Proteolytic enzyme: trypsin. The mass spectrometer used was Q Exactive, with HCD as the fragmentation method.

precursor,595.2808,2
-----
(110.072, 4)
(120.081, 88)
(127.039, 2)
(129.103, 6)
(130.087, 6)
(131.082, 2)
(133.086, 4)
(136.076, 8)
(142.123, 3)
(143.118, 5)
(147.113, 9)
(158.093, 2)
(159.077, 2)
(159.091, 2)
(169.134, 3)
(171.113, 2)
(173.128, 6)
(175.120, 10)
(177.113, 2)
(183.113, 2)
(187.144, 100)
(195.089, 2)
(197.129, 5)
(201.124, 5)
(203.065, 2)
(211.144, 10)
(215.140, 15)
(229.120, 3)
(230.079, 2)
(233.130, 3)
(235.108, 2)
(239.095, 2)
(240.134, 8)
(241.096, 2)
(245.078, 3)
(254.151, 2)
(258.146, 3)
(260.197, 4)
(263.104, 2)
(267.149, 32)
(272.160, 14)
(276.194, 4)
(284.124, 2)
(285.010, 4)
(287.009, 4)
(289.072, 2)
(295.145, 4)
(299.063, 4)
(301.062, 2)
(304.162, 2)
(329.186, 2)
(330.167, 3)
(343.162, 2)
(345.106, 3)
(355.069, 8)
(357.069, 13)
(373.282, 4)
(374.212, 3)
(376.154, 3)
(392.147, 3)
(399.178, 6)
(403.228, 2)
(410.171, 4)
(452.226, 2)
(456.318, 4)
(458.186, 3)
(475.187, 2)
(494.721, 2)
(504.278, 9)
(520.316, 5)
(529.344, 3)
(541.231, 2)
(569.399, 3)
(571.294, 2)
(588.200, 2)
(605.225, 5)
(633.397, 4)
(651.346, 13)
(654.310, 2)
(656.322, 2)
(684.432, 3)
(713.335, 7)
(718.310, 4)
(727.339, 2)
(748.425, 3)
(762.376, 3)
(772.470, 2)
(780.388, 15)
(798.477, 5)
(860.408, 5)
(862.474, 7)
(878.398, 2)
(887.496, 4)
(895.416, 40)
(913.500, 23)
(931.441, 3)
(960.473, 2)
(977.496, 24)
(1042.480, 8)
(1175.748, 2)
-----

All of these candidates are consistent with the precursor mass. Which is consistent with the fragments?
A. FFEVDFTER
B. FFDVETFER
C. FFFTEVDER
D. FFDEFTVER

Final answer: D, FFDEFTVER. Number of matched b and y ions: 5 for A, 7 for B, 5 for C and 10 for D.

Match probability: 99%
Fragment assignments: y1 (175.120), y2 (304.162), y3 (403.228), y4 (504.278), y5 (651.346), y6 (780.388), y7 (895.416), y8 (1042.480), b2 (295.145), b3 (410.171), y1-NH3 (158.093), y6-H2O (762.376), y7-NH3 (878.398), a2 (267.149), int TVE (330.167), int FDE (392.147), F immonium (120.081)